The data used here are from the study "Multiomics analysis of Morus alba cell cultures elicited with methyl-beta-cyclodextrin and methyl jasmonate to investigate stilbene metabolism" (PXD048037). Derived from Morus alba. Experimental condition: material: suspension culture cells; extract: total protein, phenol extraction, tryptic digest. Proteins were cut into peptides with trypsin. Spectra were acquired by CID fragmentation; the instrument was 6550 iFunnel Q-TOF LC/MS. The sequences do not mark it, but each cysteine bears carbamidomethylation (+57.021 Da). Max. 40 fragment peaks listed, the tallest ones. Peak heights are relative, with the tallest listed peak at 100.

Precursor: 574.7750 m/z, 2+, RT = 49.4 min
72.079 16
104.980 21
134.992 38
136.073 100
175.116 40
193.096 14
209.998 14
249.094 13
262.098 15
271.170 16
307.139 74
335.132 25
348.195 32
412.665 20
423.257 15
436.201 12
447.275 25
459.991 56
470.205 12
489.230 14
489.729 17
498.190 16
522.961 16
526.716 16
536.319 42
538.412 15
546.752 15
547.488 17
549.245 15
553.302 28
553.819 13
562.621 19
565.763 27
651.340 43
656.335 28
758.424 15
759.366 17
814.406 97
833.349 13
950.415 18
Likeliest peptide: GGGYYDTFIR [90%]
Modified residues: none | Elemental formula: C53H73N13O16 | Intensity explained: 48% | Backbone bonds with an ion: 5 of 9 | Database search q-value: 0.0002 | Protein: 5-formyltetrahydrofolate cyclo-ligase (L484_008940, W9QDX8) | Location: 87-96 | Measured neutral mass: 1147.535 Da | Residues whose order the peaks leave open: T7-I9
Peak annotations: Imm-Y at 136.073, y1 at 175.116, y2-17 at 271.170, a4 at 307.139, b4 at 335.132, y7^2 at 489.230, y7^2 13C at 489.729, b5 at 498.190, y4 at 536.319, parent-18^2 at 565.763, y5 at 651.340, y6 at 814.406